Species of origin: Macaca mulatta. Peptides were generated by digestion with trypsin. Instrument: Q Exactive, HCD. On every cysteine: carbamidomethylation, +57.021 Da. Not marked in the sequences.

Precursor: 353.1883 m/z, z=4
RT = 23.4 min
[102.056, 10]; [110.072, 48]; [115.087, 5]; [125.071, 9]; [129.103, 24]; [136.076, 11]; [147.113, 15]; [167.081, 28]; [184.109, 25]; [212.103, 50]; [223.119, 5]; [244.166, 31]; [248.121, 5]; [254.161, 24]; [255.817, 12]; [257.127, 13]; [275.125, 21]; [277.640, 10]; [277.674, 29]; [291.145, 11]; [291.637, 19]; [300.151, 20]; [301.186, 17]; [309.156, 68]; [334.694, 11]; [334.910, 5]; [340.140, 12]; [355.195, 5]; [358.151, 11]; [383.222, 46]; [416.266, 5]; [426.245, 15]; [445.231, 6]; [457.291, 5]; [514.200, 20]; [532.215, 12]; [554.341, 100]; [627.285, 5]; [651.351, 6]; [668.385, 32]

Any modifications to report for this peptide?
No, none.

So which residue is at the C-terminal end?
The residue is lysine (K).

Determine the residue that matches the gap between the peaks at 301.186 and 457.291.
Subtraction gives 156.105, which matches the residue mass of arginine (R) (156.101).

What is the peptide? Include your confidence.
GYHSSLPNPRPGK [almost certain, 99%]

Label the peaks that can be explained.
147.113 is y_1; 301.186 is y_3; 457.291 is y_4; 554.341 is y_5; 277.674 is y_5++; 668.385 is y_6; 334.694 is y_6++; 383.222 is y_7++; 255.817 is y_7+++; 358.151 is b_3; 532.215 is b_5; 129.103 is y_1-H2O; 651.351 is y_6-NH3; 340.140 is b_3-H2O; 514.200 is b_5-H2O; 627.285 is b_6-H2O; 184.109 is int PN-CO; 212.103 is int PN; 254.161 is int PR; 309.156 is int PNP; 110.072 is imm(H); 136.076 is imm(Y)

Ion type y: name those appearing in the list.
y1, y3, y4, y5, y6 and y7.